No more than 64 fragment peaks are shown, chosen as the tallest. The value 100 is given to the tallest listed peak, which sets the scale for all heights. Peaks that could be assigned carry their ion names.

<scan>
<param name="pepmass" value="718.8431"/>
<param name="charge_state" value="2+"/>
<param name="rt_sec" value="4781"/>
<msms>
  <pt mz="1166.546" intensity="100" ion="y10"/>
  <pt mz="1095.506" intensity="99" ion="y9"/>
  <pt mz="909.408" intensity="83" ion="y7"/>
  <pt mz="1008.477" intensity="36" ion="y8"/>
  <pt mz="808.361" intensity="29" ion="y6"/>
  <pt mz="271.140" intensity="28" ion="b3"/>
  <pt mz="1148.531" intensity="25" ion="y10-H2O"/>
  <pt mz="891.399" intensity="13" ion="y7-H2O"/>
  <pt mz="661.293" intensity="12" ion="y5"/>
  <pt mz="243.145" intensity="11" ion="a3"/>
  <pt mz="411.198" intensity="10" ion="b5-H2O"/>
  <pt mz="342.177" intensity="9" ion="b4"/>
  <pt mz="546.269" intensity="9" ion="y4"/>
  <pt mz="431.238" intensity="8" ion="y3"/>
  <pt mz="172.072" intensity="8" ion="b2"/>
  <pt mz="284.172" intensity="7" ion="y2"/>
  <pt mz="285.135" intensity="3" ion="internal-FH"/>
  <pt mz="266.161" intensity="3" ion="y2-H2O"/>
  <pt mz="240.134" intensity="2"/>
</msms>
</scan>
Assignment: [Carbamyl]-GAVASVTFDDFHK, 90%
Elemental formula: C64H93N17O21 | Monoisotopic mass: 1435.6732 Da | Cleavages seen: 10 of 12 | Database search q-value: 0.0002 | Neutral mass: 1435.672 Da

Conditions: Taxon: Homo sapiens. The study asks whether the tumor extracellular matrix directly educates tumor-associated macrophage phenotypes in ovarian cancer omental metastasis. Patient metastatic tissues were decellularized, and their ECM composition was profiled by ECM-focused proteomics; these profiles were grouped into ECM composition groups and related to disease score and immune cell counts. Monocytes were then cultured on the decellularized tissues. Experimental condition: clinical group: ovarian cancer metastasis; extract: ECM enrichment, urea solubilization, trypsin digest. Proteins were digested with trypsin. MS/MS acquired on Q Exactive.